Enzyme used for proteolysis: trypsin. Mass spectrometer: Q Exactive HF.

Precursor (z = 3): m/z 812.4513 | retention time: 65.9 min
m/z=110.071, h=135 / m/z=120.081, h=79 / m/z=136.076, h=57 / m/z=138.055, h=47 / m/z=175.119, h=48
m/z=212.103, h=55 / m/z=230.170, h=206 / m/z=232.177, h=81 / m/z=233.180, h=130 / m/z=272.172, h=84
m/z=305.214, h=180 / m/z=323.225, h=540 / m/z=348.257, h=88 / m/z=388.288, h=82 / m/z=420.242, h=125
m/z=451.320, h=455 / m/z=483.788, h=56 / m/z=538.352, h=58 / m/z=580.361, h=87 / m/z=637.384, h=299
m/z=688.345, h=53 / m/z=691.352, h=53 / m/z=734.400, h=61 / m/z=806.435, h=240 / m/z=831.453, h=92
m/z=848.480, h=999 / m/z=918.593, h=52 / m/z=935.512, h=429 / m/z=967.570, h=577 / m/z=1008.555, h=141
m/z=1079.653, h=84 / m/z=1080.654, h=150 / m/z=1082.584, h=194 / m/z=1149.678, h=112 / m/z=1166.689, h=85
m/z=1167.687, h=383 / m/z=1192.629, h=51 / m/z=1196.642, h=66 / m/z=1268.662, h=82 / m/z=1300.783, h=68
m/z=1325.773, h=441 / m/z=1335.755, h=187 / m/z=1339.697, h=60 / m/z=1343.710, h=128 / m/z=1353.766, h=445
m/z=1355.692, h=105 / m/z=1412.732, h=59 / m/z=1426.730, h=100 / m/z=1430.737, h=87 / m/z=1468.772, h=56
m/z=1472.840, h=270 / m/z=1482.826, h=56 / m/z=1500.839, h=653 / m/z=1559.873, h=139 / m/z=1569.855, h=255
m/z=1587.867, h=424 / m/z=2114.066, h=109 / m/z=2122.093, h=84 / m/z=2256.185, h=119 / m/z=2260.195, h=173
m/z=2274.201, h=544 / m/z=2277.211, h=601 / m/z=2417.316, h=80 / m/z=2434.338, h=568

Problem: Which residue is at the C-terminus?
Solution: K (lysine).

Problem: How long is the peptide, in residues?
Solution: Length: 13 residues.

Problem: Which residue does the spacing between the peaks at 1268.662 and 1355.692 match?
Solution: It works out to 87.030, which fits serine (S) (residue mass 87.032).

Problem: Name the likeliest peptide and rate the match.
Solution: (+304.21)-DK(+304.21)DISWFSPNGEK(+304.21)
Confidence: confident, 99%

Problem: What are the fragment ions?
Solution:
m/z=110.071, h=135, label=? / m/z=120.081, h=79, label=immonium F / m/z=136.076, h=57, label=? / m/z=138.055, h=47, label=? / m/z=175.119, h=48, label=?
m/z=212.103, h=55, label=int(PN) / m/z=230.170, h=206, label=? / m/z=232.177, h=81, label=? / m/z=233.180, h=130, label=? / m/z=272.172, h=84, label=?
m/z=305.214, h=180, label=whole tag / m/z=323.225, h=540, label=? / m/z=348.257, h=88, label=? / m/z=388.288, h=82, label=? / m/z=420.242, h=125, label=b1
m/z=451.320, h=455, label=y1 / m/z=483.788, h=56, label=? / m/z=538.352, h=58, label=? / m/z=580.361, h=87, label=y2 / m/z=637.384, h=299, label=y3
m/z=688.345, h=53, label=? / m/z=691.352, h=53, label=? / m/z=734.400, h=61, label=y4-NH3 / m/z=806.435, h=240, label=? / m/z=831.453, h=92, label=y5-NH3
m/z=848.480, h=999, label=y5 / m/z=918.593, h=52, label=? / m/z=935.512, h=429, label=y6 / m/z=967.570, h=577, label=b3 / m/z=1008.555, h=141, label=y12++
m/z=1079.653, h=84, label=? / m/z=1080.654, h=150, label=b4 / m/z=1082.584, h=194, label=y7 / m/z=1149.678, h=112, label=b5-H2O / m/z=1166.689, h=85, label=?
m/z=1167.687, h=383, label=b5 / m/z=1192.629, h=51, label=? / m/z=1196.642, h=66, label=? / m/z=1268.662, h=82, label=y8 / m/z=1300.783, h=68, label=?
m/z=1325.773, h=441, label=a6 / m/z=1335.755, h=187, label=b6-H2O / m/z=1339.697, h=60, label=? / m/z=1343.710, h=128, label=? / m/z=1353.766, h=445, label=b6
m/z=1355.692, h=105, label=y9 / m/z=1412.732, h=59, label=? / m/z=1426.730, h=100, label=? / m/z=1430.737, h=87, label=? / m/z=1468.772, h=56, label=y10
m/z=1472.840, h=270, label=a7 / m/z=1482.826, h=56, label=b7-H2O / m/z=1500.839, h=653, label=b7 / m/z=1559.873, h=139, label=a8 / m/z=1569.855, h=255, label=b8-H2O
m/z=1587.867, h=424, label=b8 / m/z=2114.066, h=109, label=? / m/z=2122.093, h=84, label=? / m/z=2256.185, h=119, label=? / m/z=2260.195, h=173, label=?
m/z=2274.201, h=544, label=? / m/z=2277.211, h=601, label=? / m/z=2417.316, h=80, label=? / m/z=2434.338, h=568, label=?

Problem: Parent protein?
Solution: Neural cell adhesion molecule 1 (Ncam1, P13596), residues 49 to 61.

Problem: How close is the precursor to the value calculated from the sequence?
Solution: Computed m/z 812.4511, giving +0.3 ppm error.

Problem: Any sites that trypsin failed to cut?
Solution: The peptide has 1, after K2.

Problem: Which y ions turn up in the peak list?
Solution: y1, y2, y3, y5, y6, y7, y8, y9, y10 and y12.